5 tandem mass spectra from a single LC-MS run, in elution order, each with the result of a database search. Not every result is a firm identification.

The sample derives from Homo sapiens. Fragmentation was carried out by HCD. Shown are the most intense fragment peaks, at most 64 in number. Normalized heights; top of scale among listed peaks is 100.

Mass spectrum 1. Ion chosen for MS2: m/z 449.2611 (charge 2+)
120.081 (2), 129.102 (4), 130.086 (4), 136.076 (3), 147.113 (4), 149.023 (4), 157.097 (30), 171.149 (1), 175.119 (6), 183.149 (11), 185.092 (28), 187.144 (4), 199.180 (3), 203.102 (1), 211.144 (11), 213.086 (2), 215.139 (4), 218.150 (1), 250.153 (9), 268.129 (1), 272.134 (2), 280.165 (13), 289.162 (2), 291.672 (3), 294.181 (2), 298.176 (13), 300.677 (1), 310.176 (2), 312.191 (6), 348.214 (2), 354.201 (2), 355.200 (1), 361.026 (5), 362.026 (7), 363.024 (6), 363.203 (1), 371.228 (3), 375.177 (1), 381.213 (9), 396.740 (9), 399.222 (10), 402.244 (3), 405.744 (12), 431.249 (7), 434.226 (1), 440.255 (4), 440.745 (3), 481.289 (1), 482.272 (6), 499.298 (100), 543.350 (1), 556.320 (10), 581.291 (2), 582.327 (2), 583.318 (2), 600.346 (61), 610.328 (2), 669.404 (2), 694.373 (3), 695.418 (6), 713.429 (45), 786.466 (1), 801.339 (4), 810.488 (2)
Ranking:
1. SPLTPLNR, secure, 99%
Precursor mass error: -0.4 ppm
Order not fixed by the main ion series: none
Peak identities:
175.12	y(1)
289.16	y(2)
402.24	y(3)
499.30	y(4)
250.15	y(4)(2+)
600.35	y(5)
300.68	y(5)(2+)
713.43	y(6)
810.49	y(7)
405.74	y(7)(2+)
185.09	b(2)
298.18	b(3)
399.22	b(4)
272.13	y(2)-17
481.29	y(4)-18
482.27	y(4)-17
583.32	y(5)-17
291.67	y(5)-18(2+)
695.42	y(6)-18
348.21	y(6)-18(2+)
396.74	y(7)-18(2+)
280.17	b(3)-18
381.21	b(4)-18
157.10	a(2)
371.23	a(4)
440.26	parent-18(2+)
440.75	parent-17(2+)
183.15	internal-PL-28
187.14	internal-LT-28
211.14	internal-PL
215.14	internal-LT
294.18	internal-PLT-18
312.19	internal-PLT

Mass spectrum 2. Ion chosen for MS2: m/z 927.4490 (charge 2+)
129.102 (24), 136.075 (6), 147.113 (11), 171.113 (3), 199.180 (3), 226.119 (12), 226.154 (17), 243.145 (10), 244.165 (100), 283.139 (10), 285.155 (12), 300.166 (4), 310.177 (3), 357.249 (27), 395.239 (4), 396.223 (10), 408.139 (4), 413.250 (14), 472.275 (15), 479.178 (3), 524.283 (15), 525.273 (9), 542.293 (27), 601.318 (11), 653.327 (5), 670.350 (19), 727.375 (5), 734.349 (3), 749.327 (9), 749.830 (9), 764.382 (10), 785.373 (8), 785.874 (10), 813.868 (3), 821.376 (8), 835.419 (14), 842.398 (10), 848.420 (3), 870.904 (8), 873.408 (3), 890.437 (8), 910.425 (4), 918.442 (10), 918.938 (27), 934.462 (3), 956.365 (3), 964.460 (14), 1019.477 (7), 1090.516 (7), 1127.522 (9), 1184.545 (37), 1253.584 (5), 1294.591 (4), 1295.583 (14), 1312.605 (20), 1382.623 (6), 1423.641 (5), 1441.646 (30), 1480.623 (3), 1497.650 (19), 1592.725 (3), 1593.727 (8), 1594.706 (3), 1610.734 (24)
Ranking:
1. LGNKEQGYEAYEDLPK, secure, 99%
Precursor mass error: -0.5 ppm
Order not fixed by the main ion series: none
Peak identities:
147.11	y(1)
244.17	y(2)
357.25	y(3)
472.28	y(4)
601.32	y(5)
764.38	y(6)
835.42	y(7)
964.46	y(8)
1127.52	y(9)
1184.55	y(10)
1312.61	y(11)
1441.65	y(12)
785.37	y(13)(2+)
842.40	y(14)(2+)
870.90	y(15)(2+)
171.11	b(2)
285.16	b(3)
413.25	b(4)
542.29	b(5)
670.35	b(6)
727.38	b(7)
890.44	b(8)
1019.48	b(9)
1090.52	b(10)
1253.58	b(11)
1382.62	b(12)
1497.65	b(13)
749.33	b(13)(2+)
1610.73	b(14)
129.10	y(1)-18
226.15	y(2)-18
1294.59	y(11)-18
1295.58	y(11)-17
1423.64	y(12)-18
395.24	b(4)-18
396.22	b(4)-17
524.28	b(5)-18
653.33	b(6)-17
873.41	b(8)-17
1480.62	b(13)-17
1592.73	b(14)-18
918.44	parent-18(2+)
918.94	parent-17(2+)
243.15	internal-NK
300.17	internal-GNK
408.14	internal-YED
479.18	internal-AYED
136.08	immonium Y
749.83	b(13)(2+) M+1
785.87	y(13)(2+) M+1

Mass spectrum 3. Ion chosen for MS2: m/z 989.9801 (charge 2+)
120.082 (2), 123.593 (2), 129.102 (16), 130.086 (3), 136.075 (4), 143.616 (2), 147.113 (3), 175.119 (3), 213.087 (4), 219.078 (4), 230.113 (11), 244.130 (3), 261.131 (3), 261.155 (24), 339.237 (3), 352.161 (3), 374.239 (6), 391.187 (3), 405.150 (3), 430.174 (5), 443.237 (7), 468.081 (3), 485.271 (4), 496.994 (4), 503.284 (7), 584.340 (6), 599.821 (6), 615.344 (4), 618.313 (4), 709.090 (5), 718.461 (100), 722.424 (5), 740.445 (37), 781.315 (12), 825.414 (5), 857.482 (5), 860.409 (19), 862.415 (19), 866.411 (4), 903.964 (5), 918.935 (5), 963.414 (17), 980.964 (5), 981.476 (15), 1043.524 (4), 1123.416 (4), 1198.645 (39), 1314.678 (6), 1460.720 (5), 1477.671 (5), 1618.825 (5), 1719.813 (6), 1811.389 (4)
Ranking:
1. AASMSAFDPLKNQDEINK, secure, 99%
Precursor mass error: -0.5 ppm
Order not fixed by the main ion series: S5-A6, F7-D8, P9-K11, N12-Q13
Peak identities:
147.11	y(1)
261.16	y(2)
374.24	y(3)
503.28	y(4)
618.31	y(5)
860.41	y(7)
1198.65	y(10)
599.82	y(10)(2+)
1460.72	y(12)
1618.83	y(14)
918.94	y(16)(2+)
230.11	b(3)
781.32	b(8)
129.10	y(1)-18
130.09	y(1)-17
244.13	y(2)-17
485.27	y(4)-18
866.41	y(15)-18(2+)
430.17	b(5)-18
980.96	parent-18(2+)
981.48	parent-17(2+)
339.24	internal-PLK
120.08	immonium F

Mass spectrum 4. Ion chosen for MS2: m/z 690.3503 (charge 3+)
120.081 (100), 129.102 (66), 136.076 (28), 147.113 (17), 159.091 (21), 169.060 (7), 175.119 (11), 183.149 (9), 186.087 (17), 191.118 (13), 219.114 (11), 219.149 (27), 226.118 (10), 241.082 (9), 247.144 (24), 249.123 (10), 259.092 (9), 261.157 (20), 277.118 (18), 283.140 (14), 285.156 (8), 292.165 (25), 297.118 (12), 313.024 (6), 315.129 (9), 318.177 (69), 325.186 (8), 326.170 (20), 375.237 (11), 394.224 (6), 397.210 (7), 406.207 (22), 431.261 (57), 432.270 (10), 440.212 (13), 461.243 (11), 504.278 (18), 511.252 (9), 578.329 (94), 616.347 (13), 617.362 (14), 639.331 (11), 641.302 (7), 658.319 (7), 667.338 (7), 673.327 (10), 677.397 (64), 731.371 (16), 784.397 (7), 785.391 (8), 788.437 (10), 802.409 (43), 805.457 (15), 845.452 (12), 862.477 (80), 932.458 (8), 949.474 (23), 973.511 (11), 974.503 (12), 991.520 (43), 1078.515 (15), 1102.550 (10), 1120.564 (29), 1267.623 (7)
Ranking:
1. YKNPLDAFEQ[Deamidated]GQVFLGNK, secure, 99%
Precursor mass error: +1.2 ppm
Order not fixed by the main ion series: Y1-K2, P4-L5
Peak identities:
147.11	y(1)
261.16	y(2)
318.18	y(3)
431.26	y(4)
578.33	y(5)
677.40	y(6)
805.46	y(7)
862.48	y(8)
991.52	y(9)
1120.56	y(10)
1267.62	y(11)
292.17	b(2)
406.21	b(3)
616.35	b(5)
731.37	b(6)
802.41	b(7)
949.47	b(8)
1078.52	b(9)
129.10	y(1)-18
788.44	y(7)-17
845.45	y(8)-17
1102.55	y(10)-18
784.40	b(7)-18
932.46	b(8)-17
186.09	internal-GQ
191.12	internal-AF-28
219.11	internal-AF
219.15	internal-VF-28
241.08	internal-EQ[Deamidated]-18
247.14	internal-VF
249.12	internal-FE-28
259.09	internal-EQ[Deamidated]
277.12	internal-FE
285.16	internal-GQV
315.13	internal-Q[Deamidated]GQ
325.19	internal-NPL
326.17	internal-PLD
397.21	internal-PLDA
440.21	internal-NPLD
120.08	immonium F
136.08	immonium Y

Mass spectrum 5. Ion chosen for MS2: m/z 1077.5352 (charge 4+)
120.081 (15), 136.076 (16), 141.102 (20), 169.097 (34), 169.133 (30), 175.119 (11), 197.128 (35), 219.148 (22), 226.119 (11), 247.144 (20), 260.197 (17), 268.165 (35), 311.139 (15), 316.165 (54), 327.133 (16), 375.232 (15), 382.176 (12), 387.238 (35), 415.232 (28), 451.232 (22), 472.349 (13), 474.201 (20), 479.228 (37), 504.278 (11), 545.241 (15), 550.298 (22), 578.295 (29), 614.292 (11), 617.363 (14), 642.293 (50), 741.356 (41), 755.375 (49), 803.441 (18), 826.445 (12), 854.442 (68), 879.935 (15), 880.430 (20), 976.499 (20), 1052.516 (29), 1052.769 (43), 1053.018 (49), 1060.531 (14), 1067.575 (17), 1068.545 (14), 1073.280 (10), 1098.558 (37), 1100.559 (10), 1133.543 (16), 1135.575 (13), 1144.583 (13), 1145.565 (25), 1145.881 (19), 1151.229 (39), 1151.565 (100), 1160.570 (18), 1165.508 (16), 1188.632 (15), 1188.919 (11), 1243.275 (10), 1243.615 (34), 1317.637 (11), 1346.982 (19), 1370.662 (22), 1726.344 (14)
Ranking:
1. VPAFYYIPQANDC[Carbamidomethyl]LVLKEQWIRAKYERREFMADGE via the M+1 peak, uncertain, 55%
Peak identities:
976.50	y(23)(3+)
1151.57	y(28)(3+)
1243.62	y(30)(3+)
1346.98	y(32)(3+)
1370.66	y(33)(3+)
197.13	b(2)
268.17	b(3)
415.23	b(4)
578.30	b(5)
741.36	b(6)
854.44	b(7)
1052.52	b(18)-18(2+)
1053.02	b(18)-17(2+)
169.13	a(2)
387.24	a(4)
550.30	a(5)
826.45	a(7)
316.17	internal-PAF
382.18	internal-AFY
474.20	internal-FYY
479.23	internal-PAFY
545.24	internal-AFYY
642.29	internal-PAFYY
755.38	internal-PAFYYI
120.08	immonium F
136.08	immonium Y